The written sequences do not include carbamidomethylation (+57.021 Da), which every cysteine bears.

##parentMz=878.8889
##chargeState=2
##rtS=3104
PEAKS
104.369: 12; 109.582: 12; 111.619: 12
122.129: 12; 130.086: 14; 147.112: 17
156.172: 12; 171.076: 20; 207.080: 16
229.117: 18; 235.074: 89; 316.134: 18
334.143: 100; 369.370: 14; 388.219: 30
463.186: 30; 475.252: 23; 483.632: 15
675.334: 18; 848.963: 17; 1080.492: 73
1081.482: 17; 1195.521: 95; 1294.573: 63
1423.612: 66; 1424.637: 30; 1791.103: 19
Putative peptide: M(+15.99)SVEVDGNSFEASGPSK - 0.99
Mass error: +0.6 ppm
Share of listed intensity explained: 80%
Source protein: Interleukin enhancer-binding factor 3 (ILF3, Q12906)
Taxon: Homo sapiens
Order taken from the database: M1-S2, G7-F10, E11-A12, G14-S16
Peaks accounted for: 130.086: y1-NH3, 147.112: y1, 171.076: b2-CH4SO, 207.080: a2, 229.117: int VE, 235.074: b2, 316.134: b3-H2O, 334.143: b3, 388.219: y4, 463.186: b4, 475.252: y5, 675.334: y7, 1080.492: y11, 1195.521: y12, 1294.573: y13, 1423.612: y14

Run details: Material from Homo sapiens was analysed. Recorded for this sample: method: Q Exactive, LC-MS/MS. Which fragmentation method? HCD.